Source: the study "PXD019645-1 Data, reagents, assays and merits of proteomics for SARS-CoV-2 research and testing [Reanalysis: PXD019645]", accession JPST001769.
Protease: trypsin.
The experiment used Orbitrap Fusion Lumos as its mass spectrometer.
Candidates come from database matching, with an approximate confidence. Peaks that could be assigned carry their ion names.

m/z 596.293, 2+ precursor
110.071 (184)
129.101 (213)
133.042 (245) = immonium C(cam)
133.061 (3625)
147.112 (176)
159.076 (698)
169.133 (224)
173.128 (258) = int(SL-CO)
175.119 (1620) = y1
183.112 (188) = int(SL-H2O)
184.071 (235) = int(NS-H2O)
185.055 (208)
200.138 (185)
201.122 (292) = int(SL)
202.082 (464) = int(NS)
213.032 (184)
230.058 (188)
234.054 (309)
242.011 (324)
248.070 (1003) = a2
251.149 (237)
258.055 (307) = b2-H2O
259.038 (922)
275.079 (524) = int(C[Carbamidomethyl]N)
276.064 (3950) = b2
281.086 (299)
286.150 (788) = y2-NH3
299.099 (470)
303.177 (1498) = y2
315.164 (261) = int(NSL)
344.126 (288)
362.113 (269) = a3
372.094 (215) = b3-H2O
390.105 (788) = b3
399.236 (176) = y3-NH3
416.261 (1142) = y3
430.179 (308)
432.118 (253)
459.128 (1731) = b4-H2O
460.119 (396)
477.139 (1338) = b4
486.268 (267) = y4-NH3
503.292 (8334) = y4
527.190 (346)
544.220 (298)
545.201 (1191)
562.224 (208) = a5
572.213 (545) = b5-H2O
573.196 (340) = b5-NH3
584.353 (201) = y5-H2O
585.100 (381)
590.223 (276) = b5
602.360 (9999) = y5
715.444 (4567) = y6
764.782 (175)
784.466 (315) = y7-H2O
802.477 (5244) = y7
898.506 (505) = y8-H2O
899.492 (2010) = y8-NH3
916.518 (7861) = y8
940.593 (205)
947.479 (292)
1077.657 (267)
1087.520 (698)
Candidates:
- DC[Carbamidomethyl]NSLVSIQR [very strong, 99%]
Modifications: carbamidomethylation on C2
Elemental formula: C47H82N16O18S
Matched intensity: 81%
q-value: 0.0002
Order not fixed by the main ion series: D1-C2